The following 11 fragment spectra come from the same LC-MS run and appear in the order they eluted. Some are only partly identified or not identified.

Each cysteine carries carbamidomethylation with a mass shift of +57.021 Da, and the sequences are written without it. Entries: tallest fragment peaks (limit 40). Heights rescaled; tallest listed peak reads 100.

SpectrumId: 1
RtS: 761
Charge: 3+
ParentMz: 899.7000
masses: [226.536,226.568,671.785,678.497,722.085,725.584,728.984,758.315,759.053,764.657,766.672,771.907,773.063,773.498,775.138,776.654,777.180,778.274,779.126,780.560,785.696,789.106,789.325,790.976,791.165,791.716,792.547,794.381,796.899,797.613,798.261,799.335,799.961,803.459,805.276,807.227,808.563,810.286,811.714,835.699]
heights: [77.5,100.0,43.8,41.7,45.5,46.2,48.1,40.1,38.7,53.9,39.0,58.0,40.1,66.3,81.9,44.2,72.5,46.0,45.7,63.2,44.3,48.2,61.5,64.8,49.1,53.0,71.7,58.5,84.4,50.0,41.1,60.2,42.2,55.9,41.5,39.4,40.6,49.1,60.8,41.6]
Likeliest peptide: unknown
Observed mass: 2696.078 Da

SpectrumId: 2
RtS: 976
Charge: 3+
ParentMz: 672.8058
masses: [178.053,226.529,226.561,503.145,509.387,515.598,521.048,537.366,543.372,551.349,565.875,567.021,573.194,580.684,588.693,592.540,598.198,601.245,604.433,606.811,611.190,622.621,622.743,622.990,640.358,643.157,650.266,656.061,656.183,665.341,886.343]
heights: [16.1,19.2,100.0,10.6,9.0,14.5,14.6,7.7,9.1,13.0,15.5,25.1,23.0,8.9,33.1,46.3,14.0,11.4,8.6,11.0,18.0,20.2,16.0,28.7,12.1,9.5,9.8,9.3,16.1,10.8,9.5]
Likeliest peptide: no reliable match
Observed mass: 2015.396 Da

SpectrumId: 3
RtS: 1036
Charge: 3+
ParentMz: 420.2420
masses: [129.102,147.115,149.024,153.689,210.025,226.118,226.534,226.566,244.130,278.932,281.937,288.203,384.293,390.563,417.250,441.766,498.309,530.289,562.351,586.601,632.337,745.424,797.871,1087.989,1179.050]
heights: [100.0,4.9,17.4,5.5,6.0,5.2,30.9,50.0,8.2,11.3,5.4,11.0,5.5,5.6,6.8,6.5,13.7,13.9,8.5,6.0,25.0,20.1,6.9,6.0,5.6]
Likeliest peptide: AKADKISQELR
Confidence in the match: 0.95
Other possibilities: none in contention
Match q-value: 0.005; Observed mass: 1257.704 Da; Stretches of unproven order: A1-K2, A3-K5, S7-Q8, L10-R11
Explained peaks:
y2 288.203
y3 417.250
y9^2 530.289
y5 632.337
y6 745.424

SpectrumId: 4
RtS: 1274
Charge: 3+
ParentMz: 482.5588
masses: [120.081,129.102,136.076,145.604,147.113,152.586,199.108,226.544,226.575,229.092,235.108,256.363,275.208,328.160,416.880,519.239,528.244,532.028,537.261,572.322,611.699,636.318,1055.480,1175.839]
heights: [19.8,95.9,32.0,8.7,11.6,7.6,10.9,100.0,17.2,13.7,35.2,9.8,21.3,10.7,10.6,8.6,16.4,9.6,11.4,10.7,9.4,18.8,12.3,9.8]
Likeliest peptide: DFKPEEYM[+15.9949]DKK
Confidence in the match: 0.90
Other possibilities: none in contention
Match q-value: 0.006; Observed mass: 1444.655 Da; Stretches of unproven order: D1-K3, P4-Y7, M8-D9
Explained peaks:
F immonium 120.081
y1-18 129.102
Y immonium 136.076
y1 147.113
a2 235.108
y2 275.208
y8-18^2 519.239
y8^2 528.244
y4 537.261
y8 1055.480

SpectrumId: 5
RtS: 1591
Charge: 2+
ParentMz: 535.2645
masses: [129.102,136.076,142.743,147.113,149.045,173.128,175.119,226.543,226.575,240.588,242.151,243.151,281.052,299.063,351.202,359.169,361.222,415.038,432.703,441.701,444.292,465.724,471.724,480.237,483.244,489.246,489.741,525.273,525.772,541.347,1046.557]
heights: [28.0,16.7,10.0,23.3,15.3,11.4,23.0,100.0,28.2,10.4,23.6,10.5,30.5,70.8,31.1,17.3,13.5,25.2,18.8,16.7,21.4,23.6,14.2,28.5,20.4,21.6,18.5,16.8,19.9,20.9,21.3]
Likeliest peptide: unassigned
Observed mass: 1068.514 Da

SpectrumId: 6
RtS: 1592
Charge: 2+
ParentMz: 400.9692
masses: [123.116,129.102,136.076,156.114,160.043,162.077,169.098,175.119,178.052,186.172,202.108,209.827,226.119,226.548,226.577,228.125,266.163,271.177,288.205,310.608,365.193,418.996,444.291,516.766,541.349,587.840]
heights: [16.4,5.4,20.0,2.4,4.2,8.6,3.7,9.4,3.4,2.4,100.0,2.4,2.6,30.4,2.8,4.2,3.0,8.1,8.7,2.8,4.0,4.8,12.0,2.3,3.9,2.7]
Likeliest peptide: unassigned
Observed mass: 799.924 Da

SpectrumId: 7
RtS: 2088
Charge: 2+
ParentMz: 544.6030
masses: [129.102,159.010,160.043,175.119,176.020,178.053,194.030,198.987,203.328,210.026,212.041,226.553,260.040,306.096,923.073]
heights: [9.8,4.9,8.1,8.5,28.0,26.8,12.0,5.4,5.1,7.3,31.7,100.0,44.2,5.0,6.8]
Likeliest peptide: unidentified
Observed mass: 1087.191 Da

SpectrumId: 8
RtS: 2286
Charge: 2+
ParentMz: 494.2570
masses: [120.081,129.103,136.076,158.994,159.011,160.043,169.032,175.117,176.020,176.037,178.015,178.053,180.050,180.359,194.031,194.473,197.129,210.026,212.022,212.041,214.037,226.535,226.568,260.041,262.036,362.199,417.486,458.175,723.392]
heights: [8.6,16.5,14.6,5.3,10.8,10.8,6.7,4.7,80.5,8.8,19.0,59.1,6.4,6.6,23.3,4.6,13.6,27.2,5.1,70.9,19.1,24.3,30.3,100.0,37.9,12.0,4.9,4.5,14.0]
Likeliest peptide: no confident match
Observed mass: 986.499 Da

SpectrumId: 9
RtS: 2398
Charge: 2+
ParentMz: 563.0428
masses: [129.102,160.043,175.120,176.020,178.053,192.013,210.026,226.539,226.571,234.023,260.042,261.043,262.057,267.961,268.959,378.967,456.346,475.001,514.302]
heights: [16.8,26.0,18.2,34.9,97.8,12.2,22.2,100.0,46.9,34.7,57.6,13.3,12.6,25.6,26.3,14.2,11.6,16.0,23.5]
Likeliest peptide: not identified
Observed mass: 1124.071 Da

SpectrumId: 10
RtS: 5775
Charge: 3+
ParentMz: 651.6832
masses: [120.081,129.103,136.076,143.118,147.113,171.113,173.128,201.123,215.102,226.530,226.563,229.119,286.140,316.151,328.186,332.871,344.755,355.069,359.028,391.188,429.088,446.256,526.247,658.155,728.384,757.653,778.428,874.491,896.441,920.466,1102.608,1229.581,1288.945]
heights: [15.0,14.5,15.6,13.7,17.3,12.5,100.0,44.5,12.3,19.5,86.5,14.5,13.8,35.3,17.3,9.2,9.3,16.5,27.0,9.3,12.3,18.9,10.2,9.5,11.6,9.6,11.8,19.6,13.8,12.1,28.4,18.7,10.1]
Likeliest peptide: LGIDVIIDFAHSPDALEK
Confidence in the match: 0.90
Other possibilities: none in contention
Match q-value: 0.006; Observed mass: 1952.028 Da; Stretches of unproven order: I3-V5, D8-A10, H11-E17
Explained peaks:
F immonium 120.081
y1-18 129.103
a2 143.118
y1 147.113
b2 171.113
y13^2 728.384
y8 896.441
y17^2 920.466
y11 1229.581

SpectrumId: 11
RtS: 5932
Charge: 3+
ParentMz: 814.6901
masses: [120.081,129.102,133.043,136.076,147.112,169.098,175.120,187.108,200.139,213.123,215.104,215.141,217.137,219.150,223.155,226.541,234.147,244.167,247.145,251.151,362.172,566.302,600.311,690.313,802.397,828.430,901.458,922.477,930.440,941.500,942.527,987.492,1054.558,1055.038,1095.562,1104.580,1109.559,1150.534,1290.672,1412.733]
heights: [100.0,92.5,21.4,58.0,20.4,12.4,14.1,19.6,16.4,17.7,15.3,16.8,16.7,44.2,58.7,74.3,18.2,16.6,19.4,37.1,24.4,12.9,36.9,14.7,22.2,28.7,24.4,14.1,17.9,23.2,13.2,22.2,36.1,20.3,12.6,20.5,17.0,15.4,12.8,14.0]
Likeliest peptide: YYDFVEIMACYGGCIGGGGQPK
Confidence in the match: 0.60
Other possibilities: none in contention
Observed mass: 2441.048 Da
Explained peaks:
F immonium 120.081
y1-18 129.102
C(cam) immonium 133.043
Y immonium 136.076
y1 147.112
y2 244.167
internal DFV 362.172
y7 600.311
y12 1150.534

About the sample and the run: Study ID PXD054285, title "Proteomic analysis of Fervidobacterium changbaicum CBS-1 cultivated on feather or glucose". Sample organism: Fervidobacterium changbaicum. Sample conditions: strain: CBS-1; genome: CP026721. Digestion was done with trypsin. Instrument of acquisition: Orbitrap Exploris 480.